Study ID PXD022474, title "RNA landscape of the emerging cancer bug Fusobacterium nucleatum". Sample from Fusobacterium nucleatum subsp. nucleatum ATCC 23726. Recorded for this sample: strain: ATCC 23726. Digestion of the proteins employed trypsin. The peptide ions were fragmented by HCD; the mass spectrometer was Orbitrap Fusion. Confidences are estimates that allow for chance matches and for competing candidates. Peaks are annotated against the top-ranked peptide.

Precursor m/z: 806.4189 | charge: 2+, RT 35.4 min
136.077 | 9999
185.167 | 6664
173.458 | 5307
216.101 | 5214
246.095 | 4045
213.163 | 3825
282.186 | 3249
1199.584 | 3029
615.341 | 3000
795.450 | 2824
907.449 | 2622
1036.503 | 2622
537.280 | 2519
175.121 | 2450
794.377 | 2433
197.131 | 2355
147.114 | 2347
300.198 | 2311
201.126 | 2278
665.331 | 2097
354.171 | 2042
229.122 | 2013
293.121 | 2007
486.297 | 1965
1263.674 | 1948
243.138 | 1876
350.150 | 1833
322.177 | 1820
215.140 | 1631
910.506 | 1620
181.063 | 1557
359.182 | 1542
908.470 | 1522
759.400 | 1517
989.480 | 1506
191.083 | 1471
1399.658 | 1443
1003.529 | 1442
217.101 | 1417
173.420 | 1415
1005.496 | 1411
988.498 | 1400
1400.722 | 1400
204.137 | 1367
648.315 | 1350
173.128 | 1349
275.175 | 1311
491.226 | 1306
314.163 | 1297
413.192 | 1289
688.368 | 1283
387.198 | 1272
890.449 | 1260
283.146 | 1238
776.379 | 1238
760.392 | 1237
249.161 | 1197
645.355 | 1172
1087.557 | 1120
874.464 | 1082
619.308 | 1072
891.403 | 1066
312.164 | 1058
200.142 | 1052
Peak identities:
* 147.114 = y1 +K
* 537.280 = y4 +NFE
* 665.331 = y5 +Q
* 794.377 = y6 +E
* 907.449 = y7 +I
* 1036.503 = y8 +E
* 1199.584 = y9 +Y
* 1399.658 = y11 +SL
* 213.163 = b2 +LV
* 300.198 = b3 +S
* 776.379 = y6-H2O
* 890.449 = y7-NH3
* 648.315 = y10-NH3++
* 282.186 = b3-H2O
* 185.167 = a2
* 136.077 = Y immonium
Putative peptide: LVSLYEIEQNFEK - very strong, 99%
PTMs: none | Molecular formula: C74H114N16O24 | Precursor mass error: +2.5 ppm | Taxon: Fusobacterium nucleatum